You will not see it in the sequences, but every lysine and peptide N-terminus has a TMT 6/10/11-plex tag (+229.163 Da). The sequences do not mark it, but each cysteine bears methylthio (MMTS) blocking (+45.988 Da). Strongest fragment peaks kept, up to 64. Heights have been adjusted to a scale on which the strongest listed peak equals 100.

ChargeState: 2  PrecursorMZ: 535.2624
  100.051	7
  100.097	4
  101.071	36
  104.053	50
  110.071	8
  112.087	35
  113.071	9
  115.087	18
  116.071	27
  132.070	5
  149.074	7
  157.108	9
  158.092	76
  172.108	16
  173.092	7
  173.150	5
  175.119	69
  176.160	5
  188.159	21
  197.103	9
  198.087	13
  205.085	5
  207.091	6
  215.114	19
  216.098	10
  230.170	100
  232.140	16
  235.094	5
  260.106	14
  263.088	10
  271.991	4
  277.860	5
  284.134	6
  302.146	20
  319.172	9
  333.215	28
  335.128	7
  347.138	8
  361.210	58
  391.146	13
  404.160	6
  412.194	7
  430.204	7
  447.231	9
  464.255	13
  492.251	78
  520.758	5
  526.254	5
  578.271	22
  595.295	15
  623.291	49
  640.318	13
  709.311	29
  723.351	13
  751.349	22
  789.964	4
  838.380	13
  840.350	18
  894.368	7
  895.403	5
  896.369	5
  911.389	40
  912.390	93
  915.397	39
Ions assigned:
ion	m/z
y1+ +R	175.12
y2+ +G	232.14
y3+ +S	319.17
y4+ +Q	447.23
y5+ +M	578.27
y6+ +M	709.31
b1+ +M	361.21
b2+ +M	492.25
b3+ +M	623.29
b4+ +Q	751.35
b5+ +S	838.38
b6+ +G	895.40
y1-H2O+	157.11
y1-NH3+	158.09
y2-NH3+	215.11
y3-NH3+	302.15
y4-NH3+	430.20
a1+	333.22
a2+	464.26
a3+	595.30
a4+	723.35
parent-H2O++	526.25
int. QS-H2O	198.09
int. QS	216.10
int. MM-CO	235.09
int. MQ	260.11
int. MM	263.09
int. MQS	347.14
int. MMQ	391.15
int. MQSG	404.16
Q immonium	101.07
M immonium	104.05
R-NH3 immonium	112.09
intact tag	230.17
Suggested sequence: MMMQSGR (confidence 99%)
Mods: only the fixed ones; Formula: C39[13C]4H77N12[15N]O12S3; Error: +2.0 ppm; Intensity explained: 68%; Bond coverage: 6 of 6; Measured neutral mass: 1068.510 Da

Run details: Sample origin: Oryctolagus cuniculus. The sample: strain: New Zealand White; material: left ventricular myocardium; tmt channels: daunorubicin-treated and saline control, 3 animals each. Digested with trypsin. Data were collected with HCD fragmentation on Q Exactive.